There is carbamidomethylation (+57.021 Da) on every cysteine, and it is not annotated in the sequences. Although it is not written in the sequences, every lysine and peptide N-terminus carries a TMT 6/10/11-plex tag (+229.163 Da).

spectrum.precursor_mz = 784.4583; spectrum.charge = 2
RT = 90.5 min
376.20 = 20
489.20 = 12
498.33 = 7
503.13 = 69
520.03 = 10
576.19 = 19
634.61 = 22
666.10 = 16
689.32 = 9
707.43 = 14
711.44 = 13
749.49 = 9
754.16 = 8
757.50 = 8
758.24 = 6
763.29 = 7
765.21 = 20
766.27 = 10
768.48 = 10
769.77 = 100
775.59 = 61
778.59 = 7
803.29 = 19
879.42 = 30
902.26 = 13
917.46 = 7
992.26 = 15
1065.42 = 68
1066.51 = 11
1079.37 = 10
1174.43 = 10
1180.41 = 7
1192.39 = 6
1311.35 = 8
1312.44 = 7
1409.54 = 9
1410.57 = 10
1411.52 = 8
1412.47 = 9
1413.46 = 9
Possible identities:
- SADYVNLSLK, high
Modified residues: only the fixed ones
Formula: C65[13C]8H120N14[15N]2O21
Calculated monoisotopic mass: 1566.9023 Da
Share of listed intensity explained: 60%
Measured neutral mass: 1566.902 Da
Peak labels: {"503.13": "b3", "1065.42": "y7", "775.59": "parent-H2O²⁺", "879.42": "b6", "376.20": "y1", "765.21": "b5", "576.19": "y3", "803.29": "y5", "666.10": "b4", "992.26": "b7", "902.26": "y6", "489.20": "y2", "1066.51": "y7 M+1", "766.27": "b5 M+1", "1079.37": "b8", "1174.43": "b9-H2O", "689.32": "y4", "1180.41": "y8", "1192.39": "b9"}

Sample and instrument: Material from Mus musculus was analysed. Proteins were cut into peptides with trypsin. Which fragmentation method? CID. Expect fragment mass errors of up to 0.5 m/z.